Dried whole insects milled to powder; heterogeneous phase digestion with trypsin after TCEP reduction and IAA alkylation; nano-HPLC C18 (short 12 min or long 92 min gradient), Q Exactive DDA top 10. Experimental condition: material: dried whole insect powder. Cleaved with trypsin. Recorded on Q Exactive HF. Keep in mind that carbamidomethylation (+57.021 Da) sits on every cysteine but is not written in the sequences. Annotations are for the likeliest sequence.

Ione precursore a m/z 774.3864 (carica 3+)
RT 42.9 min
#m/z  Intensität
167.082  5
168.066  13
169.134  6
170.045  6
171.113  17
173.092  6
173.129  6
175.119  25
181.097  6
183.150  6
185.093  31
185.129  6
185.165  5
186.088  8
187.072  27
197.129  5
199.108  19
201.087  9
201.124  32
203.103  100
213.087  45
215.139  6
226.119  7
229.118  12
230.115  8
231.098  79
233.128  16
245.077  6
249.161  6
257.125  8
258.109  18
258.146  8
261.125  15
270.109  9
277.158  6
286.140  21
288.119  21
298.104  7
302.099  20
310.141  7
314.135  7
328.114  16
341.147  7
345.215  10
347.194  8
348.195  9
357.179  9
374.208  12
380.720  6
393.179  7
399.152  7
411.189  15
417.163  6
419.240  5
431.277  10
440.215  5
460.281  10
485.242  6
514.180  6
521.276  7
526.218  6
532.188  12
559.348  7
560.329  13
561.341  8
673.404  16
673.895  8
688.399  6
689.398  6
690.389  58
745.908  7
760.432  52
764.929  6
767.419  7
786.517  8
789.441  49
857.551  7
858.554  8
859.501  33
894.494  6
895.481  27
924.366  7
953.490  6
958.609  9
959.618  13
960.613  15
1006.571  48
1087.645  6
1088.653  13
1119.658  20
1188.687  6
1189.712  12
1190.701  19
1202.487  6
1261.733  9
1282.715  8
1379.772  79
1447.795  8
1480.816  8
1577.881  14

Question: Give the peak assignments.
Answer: y1 175.12; y3 431.28; y5 673.40; y6 760.43; y6^2 380.72; y7 859.50; y8 1006.57; y9 1119.66; y9^2 560.33; y10 1282.72; y11 1379.77; y11^2 690.39; y12 1480.82; y13 1577.88; y13^2 789.44; y15^2 895.48; b2 231.10; b3 288.12; b4 417.16; b5 532.19; b11 1202.49; b2-H2O 213.09; b3-H2O 270.11; b4-H2O 399.15; b5-H2O 514.18; b9-H2O 924.37; a2 203.10; int PT-CO 171.11; int SL-CO 173.13; int PT-H2O 181.10; int EG 187.07; int PT 199.11; int SL 201.12; int EQ-CO 230.12; int PY-CO 233.13; int ED 245.08; int YL-CO 249.16; int EQ 258.11; int PY 261.13; int YL 277.16; int GED 302.10; int PDP 310.14; int DPT 314.14; int DPD 328.11; int PYL 374.21; int PDPT 411.19; int PYLF 521.28

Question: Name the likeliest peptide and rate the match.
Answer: TEGEDPDPTPYLFVSLEQKR
How sure: very high
Alternatives: -

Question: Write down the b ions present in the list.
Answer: b2, b3, b4, b5 and b11.

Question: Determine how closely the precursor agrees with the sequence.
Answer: That is an error of +6.5 ppm, since the calculated m/z is 774.3814.

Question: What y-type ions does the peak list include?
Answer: y1, y3, y5, y6, y7, y8, y9, y10, y11, y12, y13 and y15.

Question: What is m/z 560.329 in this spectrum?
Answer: The peak at m/z 560.329 is the ion y9^2, which here means the last 9 residues (LFVSLEQKR), charge 2+.